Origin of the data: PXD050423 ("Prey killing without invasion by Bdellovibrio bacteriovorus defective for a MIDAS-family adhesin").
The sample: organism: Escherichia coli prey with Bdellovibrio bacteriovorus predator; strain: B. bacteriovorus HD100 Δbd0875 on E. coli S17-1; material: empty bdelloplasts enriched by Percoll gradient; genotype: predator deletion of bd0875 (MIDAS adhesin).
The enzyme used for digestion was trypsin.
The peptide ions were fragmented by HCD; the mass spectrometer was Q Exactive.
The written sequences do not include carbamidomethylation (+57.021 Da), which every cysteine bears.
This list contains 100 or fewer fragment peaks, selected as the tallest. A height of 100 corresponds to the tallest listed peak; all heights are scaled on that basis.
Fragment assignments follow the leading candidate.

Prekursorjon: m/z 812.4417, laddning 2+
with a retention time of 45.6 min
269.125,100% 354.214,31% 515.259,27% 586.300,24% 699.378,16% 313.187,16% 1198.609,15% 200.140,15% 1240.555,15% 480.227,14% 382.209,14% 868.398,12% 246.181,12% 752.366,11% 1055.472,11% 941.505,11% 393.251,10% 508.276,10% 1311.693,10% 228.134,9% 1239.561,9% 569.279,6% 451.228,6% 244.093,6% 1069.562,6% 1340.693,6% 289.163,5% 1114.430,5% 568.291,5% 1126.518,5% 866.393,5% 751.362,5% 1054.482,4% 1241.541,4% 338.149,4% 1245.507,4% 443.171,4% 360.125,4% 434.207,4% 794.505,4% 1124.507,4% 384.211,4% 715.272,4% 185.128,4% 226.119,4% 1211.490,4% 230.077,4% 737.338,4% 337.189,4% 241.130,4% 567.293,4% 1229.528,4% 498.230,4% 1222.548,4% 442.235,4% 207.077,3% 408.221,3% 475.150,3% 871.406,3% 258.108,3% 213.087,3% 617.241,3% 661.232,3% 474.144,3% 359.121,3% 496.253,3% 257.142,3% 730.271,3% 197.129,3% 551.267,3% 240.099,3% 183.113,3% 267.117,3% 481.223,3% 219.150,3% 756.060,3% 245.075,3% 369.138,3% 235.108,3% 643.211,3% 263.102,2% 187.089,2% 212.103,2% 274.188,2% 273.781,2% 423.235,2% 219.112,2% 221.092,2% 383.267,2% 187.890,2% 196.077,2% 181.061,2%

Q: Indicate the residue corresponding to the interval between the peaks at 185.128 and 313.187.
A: Between the peaks lies a gap of 128.059, matching glutamine (Q), for which the residue mass is 128.059.

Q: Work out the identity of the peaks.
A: [(289.16, "y2 +NR"), (515.26, "y4 +PE"), (586.30, "y5 +A"), (699.38, "y6 +I"), (941.51, "y8 +EL"), (1069.56, "y9 +Q"), (1198.61, "y10 +E"), (1311.69, "y11 +I"), (185.13, "b2 +LA"), (313.19, "b3 +Q"), (498.23, "y4-NH3"), (568.29, "y5-H2O")]

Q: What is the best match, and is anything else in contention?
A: LAQIEQELIAPENR
How sure: 99%

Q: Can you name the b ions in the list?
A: b2 and b3.

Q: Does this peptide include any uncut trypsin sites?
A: None present.